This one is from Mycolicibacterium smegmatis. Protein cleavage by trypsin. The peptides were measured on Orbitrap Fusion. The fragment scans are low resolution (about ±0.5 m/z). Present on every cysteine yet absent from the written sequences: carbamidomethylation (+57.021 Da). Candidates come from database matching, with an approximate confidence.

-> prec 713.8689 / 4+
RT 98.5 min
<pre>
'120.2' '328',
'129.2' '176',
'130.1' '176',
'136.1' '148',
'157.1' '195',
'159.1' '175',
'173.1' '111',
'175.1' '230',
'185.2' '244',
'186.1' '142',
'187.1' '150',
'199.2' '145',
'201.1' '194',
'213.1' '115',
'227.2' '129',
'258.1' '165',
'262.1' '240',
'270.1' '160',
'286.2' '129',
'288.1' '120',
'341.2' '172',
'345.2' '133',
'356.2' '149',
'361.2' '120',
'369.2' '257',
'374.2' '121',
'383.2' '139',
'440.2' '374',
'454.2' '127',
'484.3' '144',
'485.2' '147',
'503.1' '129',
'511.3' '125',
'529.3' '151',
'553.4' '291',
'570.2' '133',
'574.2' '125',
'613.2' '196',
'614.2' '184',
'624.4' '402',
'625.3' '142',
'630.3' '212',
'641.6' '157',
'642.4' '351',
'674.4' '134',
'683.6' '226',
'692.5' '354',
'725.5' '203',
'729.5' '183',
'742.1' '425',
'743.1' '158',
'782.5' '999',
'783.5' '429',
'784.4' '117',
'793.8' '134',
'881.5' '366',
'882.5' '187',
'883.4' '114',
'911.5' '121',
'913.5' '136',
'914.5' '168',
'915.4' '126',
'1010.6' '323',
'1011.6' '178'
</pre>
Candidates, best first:
1. LASEAGLPDGVFNVVTGSGAEVGTALAGHR	very high, 99%
Precursor error: +0.0 ppm | Neutral mass: 2851.446 Da
Annotated peaks: [(175.1, "y1"), (369.2, "y3"), (440.2, "y4"), (553.4, "y5"), (624.4, "y6"), (725.5, "y7"), (782.5, "y8"), (881.5, "y9"), (692.5, "y15 2+"), (742.1, "y16 2+"), (185.2, "b2"), (529.3, "b6"), (642.4, "b7"), (911.5, "b10"), (383.2, "b4-H2O"), (454.2, "b5-H2O"), (511.3, "b6-H2O"), (157.1, "a2 or y1-H2O"), (1010.6, "y10 or b11"), (120.2, "imm F"), (625.3, "y6 isotope"), (783.5, "y8 isotope"), (882.5, "y9 isotope")]